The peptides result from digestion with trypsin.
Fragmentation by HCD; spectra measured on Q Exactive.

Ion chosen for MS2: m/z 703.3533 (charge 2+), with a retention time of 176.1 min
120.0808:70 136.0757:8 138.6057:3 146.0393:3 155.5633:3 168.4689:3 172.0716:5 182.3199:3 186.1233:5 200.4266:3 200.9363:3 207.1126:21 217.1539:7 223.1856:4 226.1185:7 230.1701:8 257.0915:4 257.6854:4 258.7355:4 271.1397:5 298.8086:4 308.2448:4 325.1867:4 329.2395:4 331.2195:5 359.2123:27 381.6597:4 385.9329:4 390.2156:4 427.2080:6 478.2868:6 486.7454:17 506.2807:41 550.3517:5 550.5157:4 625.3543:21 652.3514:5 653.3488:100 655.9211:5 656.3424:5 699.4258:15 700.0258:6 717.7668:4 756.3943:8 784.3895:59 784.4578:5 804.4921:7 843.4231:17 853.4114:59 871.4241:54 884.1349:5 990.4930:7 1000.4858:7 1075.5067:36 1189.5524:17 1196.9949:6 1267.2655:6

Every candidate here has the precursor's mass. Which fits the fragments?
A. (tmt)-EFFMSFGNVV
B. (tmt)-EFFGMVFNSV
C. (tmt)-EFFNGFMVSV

Result: A, (tmt)-EFFMSFGNVV. Ion types: b and y; matched: 8 for A, 3 for B and 3 for C.

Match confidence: 99%
Fragment assignments:
120.08: Imm-F
172.07: internal-GN
217.15: y2
230.17: intact tag
271.14: internal-GNV
331.22: a1
359.21: b1
478.29: a2
506.28: b2
625.35: a3
653.35: b3
756.39: a4
784.39: b4
843.42: a5
853.41: b5-H2O
871.42: b5
1000.49: b6-H2O
1075.51: b7
1189.55: b8